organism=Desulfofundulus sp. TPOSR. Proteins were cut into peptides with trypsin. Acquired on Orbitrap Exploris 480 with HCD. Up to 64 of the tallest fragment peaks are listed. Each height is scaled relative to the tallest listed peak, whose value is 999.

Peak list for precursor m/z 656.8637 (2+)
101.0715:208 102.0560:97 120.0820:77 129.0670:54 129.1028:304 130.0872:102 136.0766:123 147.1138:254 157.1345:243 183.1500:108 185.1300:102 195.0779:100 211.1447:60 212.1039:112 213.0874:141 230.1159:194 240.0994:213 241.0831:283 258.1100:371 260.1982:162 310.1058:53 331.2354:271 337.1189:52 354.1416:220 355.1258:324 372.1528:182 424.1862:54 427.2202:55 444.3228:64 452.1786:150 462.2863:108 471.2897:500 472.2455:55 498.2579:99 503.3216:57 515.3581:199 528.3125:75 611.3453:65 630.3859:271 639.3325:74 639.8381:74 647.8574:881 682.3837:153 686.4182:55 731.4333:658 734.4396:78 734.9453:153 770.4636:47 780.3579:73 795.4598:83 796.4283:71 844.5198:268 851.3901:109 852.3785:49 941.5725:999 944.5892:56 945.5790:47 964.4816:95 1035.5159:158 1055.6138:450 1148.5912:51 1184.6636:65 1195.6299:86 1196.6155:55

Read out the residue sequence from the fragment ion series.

The precursor m/z of 656.8637 at charge 2+ translates to a neutral mass of 1311.713 Da.

The y ions, taken from the C-terminus, build up from water plus a proton (19.018):
y1 147.1138: +128.0960 = K
y2 260.1982: +113.0844 = L/I
y3 331.2354: +71.0372 = A
y4 444.3228: +113.0874 = L/I
y5 515.3581: +71.0353 = A
y6 630.3859: +115.0278 = D
y7 731.4333: +101.0474 = T
y8 844.5198: +113.0865 = L/I
y9 941.5725: +97.0527 = P
y10 1055.6138: +114.0413 = N
y11 1184.6636: +129.0498 = E
From: last y ion; to: whole peptide (MH+); difference: 128.06 = Q

b ladder, read from the N-terminal end, beginning with a proton (1.007):
b2 258.1100: +257.1027 = tentatively A + W, or E + Q, order unknown
b3 372.1528: +114.0428 = N

The peptide that matches is QENPLTDAIALK, with a calculated mass of 1311.703 Da. Note that the steps do not separate L from I.

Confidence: 0.99
Peak labels:
m/z 101.0715: a1
m/z 102.0560: Imm-E
m/z 129.1028: y1-H2O
m/z 130.0872: y1-NH3
m/z 147.1138: y1
m/z 157.1345: internal AI-CO
m/z 183.1500: internal PL-CO
m/z 185.1300: internal AI
m/z 211.1447: internal PL
m/z 212.1039: internal NP
m/z 230.1159: a2
m/z 240.0994: b2-H2O
m/z 241.0831: b2-NH3
m/z 258.1100: b2
m/z 260.1982: y2
m/z 331.2354: y3
m/z 354.1416: b3-H2O
m/z 355.1258: b3-NH3
m/z 372.1528: b3
m/z 427.2202: internal PLTD
m/z 444.3228: y4
m/z 452.1786: b4-NH3
m/z 462.2863: y9-H2O++
m/z 471.2897: y9++
m/z 498.2579: internal PLTDA
m/z 515.3581: y5
m/z 528.3125: y10++
m/z 611.3453: internal PLTDAI
m/z 630.3859: y6
m/z 647.8574: prec-H2O++
m/z 731.4333: y7
m/z 780.3579: b7-H2O
m/z 844.5198: y8
m/z 851.3901: b8-H2O
m/z 852.3785: b8-NH3
m/z 941.5725: y9
m/z 964.4816: b9-H2O
m/z 1035.5159: b10-H2O
m/z 1055.6138: y10
m/z 1148.5912: b11-H2O
m/z 1184.6636: y11